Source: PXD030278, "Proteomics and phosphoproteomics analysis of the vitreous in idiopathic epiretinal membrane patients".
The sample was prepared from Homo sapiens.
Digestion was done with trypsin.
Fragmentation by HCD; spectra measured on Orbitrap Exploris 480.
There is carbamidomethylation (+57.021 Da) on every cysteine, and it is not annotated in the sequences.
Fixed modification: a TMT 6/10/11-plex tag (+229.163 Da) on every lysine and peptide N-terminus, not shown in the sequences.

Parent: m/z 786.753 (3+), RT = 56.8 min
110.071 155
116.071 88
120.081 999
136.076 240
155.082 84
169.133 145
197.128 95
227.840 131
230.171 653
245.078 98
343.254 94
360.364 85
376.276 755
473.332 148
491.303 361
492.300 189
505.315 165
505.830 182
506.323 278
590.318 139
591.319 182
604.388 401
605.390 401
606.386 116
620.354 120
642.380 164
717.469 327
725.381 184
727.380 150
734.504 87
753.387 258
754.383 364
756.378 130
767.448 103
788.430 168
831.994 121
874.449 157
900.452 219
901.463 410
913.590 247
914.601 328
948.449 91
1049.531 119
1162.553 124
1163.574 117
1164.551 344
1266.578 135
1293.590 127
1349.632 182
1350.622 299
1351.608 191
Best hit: LCSYFFDEGPPVLLDK
Probability: 0.99
Chemical formula: C105[13C]8H170N20[15N]2O30S; Calculated monoisotopic mass: 2357.2383 Da; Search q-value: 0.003; Protein match: Retinol-binding protein 3 (RBP3, P10745); Neutral mass: 2357.237 Da; Peptide ends: one end was not made by the enzyme
Fragment annotation:
376.276  y1
491.303  y2
604.388  y3
717.469  y4
913.590  y6
505.830  y7++
343.254  b1
590.318  b3
753.387  b4
900.452  b5
1162.553  b7
725.381  a4
120.081  imm(F)
136.076  imm(Y)
230.171  whole tag